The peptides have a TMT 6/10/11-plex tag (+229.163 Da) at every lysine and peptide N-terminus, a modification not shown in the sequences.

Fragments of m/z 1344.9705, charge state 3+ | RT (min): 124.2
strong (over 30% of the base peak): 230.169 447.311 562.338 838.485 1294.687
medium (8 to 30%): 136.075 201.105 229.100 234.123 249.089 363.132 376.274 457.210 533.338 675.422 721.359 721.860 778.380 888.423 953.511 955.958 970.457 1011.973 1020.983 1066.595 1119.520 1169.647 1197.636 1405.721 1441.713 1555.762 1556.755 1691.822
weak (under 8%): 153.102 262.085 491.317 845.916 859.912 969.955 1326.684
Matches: {"FRPTTTTYEDNYGYTM[Oxidation]NFYQPMLDYLDAK": "99%"}
Chemical formula: C178[13C]8H268N38[15N]2O56S2; Calculated mass: 4031.9003 Da; Precursor error: -2.6 ppm; Matched intensity: 91%; Protein match: Paramyosin, short form (Prm, P35416); Position in protein: 12-40; Measured neutral mass: 4031.890 Da
Ion assignments: y1 376.274, y2 447.311, y3 562.338, y4 675.422, y5 838.485, y6 953.511, y7 1066.595, y9 1294.687, b2 533.338, b8 1197.636, b9 1326.684, b10 1441.713, b10^2 721.359, b11 1555.762, b11^2 778.380, b12^2 859.912, b13^2 888.423, b14^2 969.955, y10-NH3 1405.721, b15-NH3^2 1011.973, a8 1169.647, int. PM-CO 201.105, int. PM 229.100, int. TM[Oxidation] 249.089, int. M[Oxidation]N 262.085, int. TM[Oxidation]N 363.132, int. PMLD 457.210, imm(Y) 136.075, cleaved tag 230.169, b10^2 iso1 721.860, b14^2 iso1 970.457, b11 iso1 1556.755

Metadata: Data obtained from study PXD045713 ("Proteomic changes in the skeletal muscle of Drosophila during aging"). The biological source of the sample is Drosophila melanogaster. The sample: run type: fraction series; strain: w1118; material: thorax (skeletal muscle), male; mixed conditions: age 1 week and 8 weeks; fraction: 2. Peptides were produced with trypsin as the protease. Fragment spectra were generated by HCD and measured on Orbitrap Fusion.